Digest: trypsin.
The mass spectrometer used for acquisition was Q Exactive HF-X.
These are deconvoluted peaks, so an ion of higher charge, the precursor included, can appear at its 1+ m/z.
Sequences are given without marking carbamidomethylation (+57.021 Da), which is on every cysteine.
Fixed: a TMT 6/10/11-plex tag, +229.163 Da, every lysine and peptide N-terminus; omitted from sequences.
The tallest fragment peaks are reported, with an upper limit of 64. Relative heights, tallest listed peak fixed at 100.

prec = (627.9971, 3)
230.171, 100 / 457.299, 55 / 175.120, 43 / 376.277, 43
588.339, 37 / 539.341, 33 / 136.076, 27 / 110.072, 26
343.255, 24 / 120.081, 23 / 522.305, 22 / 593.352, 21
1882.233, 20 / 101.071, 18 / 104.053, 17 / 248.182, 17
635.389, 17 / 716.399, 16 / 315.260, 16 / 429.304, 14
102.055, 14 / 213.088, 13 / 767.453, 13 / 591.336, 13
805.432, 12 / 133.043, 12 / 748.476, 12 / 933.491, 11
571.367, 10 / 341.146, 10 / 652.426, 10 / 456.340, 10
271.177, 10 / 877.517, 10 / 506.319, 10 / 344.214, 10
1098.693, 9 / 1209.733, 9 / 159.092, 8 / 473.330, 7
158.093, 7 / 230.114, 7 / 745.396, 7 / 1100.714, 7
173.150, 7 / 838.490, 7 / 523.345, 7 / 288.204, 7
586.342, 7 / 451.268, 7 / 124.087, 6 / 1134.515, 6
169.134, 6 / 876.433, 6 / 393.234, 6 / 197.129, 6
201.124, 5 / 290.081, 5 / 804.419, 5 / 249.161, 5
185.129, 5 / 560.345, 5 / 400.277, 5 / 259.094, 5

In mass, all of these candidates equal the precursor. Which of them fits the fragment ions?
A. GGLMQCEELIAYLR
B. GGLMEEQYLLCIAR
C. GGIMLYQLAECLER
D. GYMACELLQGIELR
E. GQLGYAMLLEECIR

Option A. The counts of b and y ions that match are 13 for A, 4 for B, 4 for C, 2 for D and 2 for E.

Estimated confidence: near certain
Peak labels: 230.17 intact tag | 457.30 b(3) | 175.12 y(1) | 588.34 b(4) | 136.08 immonium Y | 522.31 y(4) | 101.07 immonium Q | 104.05 immonium M | 635.39 y(5) | 716.40 b(5) | 429.30 a(3) | 102.06 immonium E | 133.04 immonium C(cam) | 748.48 y(6) | 271.18 y(2)-NH3 | 877.52 y(7) | 344.21 b(2) | 158.09 y(1)-NH3 | 288.20 y(2) | 451.27 y(3) | 1134.52 b(8) | 876.43 b(6) | 560.35 a(4)